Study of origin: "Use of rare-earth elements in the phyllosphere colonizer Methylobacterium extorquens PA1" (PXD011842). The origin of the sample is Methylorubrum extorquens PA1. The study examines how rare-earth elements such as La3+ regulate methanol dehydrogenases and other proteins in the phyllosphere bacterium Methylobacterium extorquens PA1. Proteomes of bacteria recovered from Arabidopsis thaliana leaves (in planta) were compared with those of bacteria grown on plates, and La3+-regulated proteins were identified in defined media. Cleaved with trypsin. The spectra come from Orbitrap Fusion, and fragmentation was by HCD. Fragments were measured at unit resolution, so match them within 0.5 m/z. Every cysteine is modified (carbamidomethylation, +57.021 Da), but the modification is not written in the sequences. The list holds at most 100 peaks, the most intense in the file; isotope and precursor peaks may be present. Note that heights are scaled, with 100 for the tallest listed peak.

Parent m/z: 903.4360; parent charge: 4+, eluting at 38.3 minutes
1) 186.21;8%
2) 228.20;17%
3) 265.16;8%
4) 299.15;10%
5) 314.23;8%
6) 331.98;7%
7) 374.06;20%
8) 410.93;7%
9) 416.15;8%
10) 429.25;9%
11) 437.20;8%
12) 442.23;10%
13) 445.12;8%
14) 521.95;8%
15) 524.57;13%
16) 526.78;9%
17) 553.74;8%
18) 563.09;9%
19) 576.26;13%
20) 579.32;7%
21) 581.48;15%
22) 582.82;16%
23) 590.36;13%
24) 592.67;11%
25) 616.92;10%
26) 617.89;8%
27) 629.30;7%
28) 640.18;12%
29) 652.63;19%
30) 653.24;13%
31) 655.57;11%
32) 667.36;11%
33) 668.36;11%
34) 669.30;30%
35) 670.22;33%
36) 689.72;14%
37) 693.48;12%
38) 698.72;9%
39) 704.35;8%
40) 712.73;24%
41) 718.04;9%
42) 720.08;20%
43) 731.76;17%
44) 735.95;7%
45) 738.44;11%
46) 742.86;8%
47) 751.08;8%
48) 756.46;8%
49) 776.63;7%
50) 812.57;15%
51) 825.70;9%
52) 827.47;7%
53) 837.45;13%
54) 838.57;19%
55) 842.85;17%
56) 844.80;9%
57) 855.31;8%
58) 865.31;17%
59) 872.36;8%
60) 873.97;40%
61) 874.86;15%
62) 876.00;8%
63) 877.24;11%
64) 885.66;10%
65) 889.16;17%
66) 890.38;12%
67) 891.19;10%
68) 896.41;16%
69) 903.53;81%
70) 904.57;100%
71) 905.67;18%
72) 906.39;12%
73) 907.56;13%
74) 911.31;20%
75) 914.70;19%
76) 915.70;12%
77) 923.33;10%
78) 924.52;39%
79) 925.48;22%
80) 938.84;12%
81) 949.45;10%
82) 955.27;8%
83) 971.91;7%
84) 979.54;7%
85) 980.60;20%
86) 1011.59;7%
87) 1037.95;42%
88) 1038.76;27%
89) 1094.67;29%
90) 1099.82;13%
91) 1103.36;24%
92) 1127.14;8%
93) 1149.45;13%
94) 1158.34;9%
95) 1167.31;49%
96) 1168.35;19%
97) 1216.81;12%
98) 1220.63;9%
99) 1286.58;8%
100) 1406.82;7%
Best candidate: NLAGGQQPASPGTVGAMNNVGAGQGVGN[Deamidated]KPGSDQTSSAK
Match probability: 60%
Other possibilities: NLAGGQQPASPGTVGAMNNVGAGQGVGNKPGSDQ[Deamidated]TSSAK, probability 15%; NLAGGQQPASPGTVGAMNNVGAGQ[Deamidated]GVGNKPGSDQTSSAK, probability 5%
The fragments leave the site open.
Fragment ions, taking the likeliest candidate: y12 1220.63; y19 2+ 873.97; y21 2+ 980.60; y22 2+ 1037.95; y23 2+ 1103.36; y23 3+ 735.95; y25 2+ 1167.31; y26 2+ 1216.81; y31 3+ 949.45; b2 228.20; b3 299.15; b7 669.30; b9 837.45; b10 924.52; b16 1406.82; b10-NH3 907.56; b10 M+1 925.48